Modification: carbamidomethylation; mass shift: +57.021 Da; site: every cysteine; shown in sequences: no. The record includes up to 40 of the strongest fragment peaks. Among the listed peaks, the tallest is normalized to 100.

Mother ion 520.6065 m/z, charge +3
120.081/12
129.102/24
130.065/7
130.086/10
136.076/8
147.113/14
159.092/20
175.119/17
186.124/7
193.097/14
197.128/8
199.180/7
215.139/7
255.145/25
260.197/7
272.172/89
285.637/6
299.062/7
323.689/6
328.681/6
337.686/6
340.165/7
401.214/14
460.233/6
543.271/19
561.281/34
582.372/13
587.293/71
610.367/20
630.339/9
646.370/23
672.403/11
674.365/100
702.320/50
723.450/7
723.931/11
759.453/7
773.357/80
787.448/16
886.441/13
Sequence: M(ox)RGVTLIADWEPR
How sure: 0.99
PTMs: oxidation on M1
Elemental formula: C68H110N20O20S
Calculated monoisotopic mass: 1558.7926 Da
Precursor error: +3.2 ppm
Explained intensity: 79%
Backbone bonds with an ion: 9 of 12
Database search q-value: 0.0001
From protein: L-threonine 3-dehydrogenase Tdh (tdh, L7VMY8)
Location: 5-17
Stretches of unproven order: M1-V4
Peak annotations: [(674.365, "b6"), (272.172, "y2"), (773.357, "y6"), (587.293, "y4"), (702.320, "y5"), (561.281, "b5"), (255.145, "y2-NH3"), (646.370, "a6"), (159.092, "imm W"), (610.367, "b6-CH4SO"), (543.271, "b5-H2O"), (175.119, "y1"), (787.448, "b7"), (401.214, "y3"), (886.441, "y7"), (197.128, "TL-H2O internal"), (723.450, "b7-CH4SO"), (215.139, "TL internal"), (759.453, "a7"), (328.681, "b6-H2O^2"), (460.233, "b4"), (285.637, "y4-NH3^2"), (337.686, "b6^2")]

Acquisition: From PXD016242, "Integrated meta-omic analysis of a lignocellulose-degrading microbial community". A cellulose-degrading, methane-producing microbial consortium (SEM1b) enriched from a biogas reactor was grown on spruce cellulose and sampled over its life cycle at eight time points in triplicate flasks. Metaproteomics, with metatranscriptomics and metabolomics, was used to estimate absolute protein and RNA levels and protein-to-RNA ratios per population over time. Experimental condition: organism: SEM1b microbial consortium (Ruminiclostridium thermocellum, Coprothermobacter proteolyticus, Methanothermobacter thermautotrophicus and others); material: cells from culture; medium: spruce cellulose medium; time: 23 h. Digested with trypsin. Acquisition details: instrument Q Exactive, fragmentation HCD.